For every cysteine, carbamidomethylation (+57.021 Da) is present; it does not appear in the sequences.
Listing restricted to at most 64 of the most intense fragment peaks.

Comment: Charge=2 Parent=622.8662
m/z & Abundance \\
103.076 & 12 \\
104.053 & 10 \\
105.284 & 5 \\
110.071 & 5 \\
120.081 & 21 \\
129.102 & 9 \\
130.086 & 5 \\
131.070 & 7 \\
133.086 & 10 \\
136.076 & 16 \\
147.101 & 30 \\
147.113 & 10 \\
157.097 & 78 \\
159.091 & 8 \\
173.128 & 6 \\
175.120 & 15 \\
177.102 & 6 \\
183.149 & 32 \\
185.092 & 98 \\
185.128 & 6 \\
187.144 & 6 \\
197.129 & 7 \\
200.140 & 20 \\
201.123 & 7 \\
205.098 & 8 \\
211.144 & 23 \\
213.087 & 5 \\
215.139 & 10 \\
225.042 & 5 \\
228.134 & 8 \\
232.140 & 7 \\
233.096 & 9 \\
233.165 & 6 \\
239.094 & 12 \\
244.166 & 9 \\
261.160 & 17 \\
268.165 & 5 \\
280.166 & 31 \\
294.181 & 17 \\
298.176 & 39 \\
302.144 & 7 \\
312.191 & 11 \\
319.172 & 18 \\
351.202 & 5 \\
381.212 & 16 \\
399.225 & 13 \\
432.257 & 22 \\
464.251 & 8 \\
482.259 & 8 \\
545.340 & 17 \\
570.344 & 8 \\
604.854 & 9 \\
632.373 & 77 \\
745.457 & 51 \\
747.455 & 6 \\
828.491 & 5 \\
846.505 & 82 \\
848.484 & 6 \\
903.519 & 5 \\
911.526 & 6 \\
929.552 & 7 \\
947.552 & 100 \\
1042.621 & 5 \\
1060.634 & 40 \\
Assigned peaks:
y1 +R 175.120
y2 +G 232.140
y3 +S 319.172
y4 +L 432.257
y5 +L 545.340
y6 +S 632.373
y7 +L 745.457
y8 +T 846.505
y9 +T 947.552
y10 +L 1060.634
b2 +SP 185.092
b3 +L 298.176
b4 +T 399.225
y3-NH3 302.144
y8-H2O 828.491
y10-H2O 1042.621
y11-H2O++ 570.344
b3-H2O 280.166
b4-H2O 381.212
b5-H2O 482.259
a2 157.097
internal LS-CO 173.128
internal PL-CO 183.149
internal LT-CO 187.144
internal LT-H2O 197.129
internal LS 201.123
internal PL 211.144
internal LT 215.139
internal PLT-H2O 294.181
internal PLT 312.191
First choice: SPLTTLSLLSGR (confidence 0.99)
Modifications: none
Molecular formula: C54H97N15O18
Calculated monoisotopic mass: 1243.7136 Da
Error: +3.4 ppm
Matched intensity: 73%
Cleavages seen: 10 of 11
Residues the ladder does not order: S1-P2

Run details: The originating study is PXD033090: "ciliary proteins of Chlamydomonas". The sample material stems from Chlamydomonas reinhardtii. The study asks how different transition zone proteins control the protein composition of cilia in Chlamydomonas reinhardtii. Cilia were isolated from wild type and three transition zone mutants (tctn1, cep290, nphp4) and profiled by label-free proteomics. Recorded for this sample: strain: 21gr (CC-1690, mt+); genotype: wild type; material: cilia. The peptides result from digestion with trypsin. Mass spectrometer Q Exactive HF, fragmentation HCD.